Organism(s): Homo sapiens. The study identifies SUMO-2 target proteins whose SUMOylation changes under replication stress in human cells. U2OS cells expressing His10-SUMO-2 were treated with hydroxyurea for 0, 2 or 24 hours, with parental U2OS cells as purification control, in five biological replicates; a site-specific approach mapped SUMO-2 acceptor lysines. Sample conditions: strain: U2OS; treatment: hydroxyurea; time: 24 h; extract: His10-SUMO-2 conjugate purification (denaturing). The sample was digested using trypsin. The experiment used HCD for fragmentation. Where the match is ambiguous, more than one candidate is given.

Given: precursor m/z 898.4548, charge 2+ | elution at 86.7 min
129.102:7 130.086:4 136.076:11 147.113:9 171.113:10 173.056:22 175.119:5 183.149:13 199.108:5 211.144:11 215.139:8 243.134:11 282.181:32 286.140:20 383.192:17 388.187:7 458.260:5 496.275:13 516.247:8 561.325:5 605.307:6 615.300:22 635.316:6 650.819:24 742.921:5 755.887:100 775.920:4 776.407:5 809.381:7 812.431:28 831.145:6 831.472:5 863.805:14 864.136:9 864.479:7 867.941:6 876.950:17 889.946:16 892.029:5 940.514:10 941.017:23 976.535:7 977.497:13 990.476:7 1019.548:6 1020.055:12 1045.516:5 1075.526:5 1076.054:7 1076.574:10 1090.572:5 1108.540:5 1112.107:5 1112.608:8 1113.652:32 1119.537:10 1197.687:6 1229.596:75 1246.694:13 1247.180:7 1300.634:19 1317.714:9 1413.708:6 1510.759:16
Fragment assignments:
| m/z | ion |
|---|---|
| 175.119 | y(1) |
| 809.381 | y(7) |
| 1045.516 | y(9) |
| 1229.596 | y(11) |
| 615.300 | y(11)++ |
| 1300.634 | y(12) |
| 650.819 | y(12)++ |
| 1413.708 | y(13) |
| 1510.759 | y(14) |
| 755.887 | y(14)++ |
| 812.431 | y(15)++ |
| 173.056 | b(1) |
| 286.140 | b(2) |
| 383.192 | b(3) |
| 496.275 | b(4) |
| 889.946 | parent-NH3++ |
| 183.149 | internal LP-CO |
| 211.144 | internal LP |
| 215.139 | internal IE-CO |
| 243.134 | internal IE |
| 282.181 | internal PIA |
Likeliest peptide: (+43.01)-ELPIAPSHVIEMSSSR
Chance of being right: 0.99
Next best: -
Mods: carbamylation on the N-terminus; Bond coverage: 8 of 15; From protein: RNA-binding protein 33 (RBM33, Q96EV2); Protein positions: 710-725; Protein's organism: Homo sapiens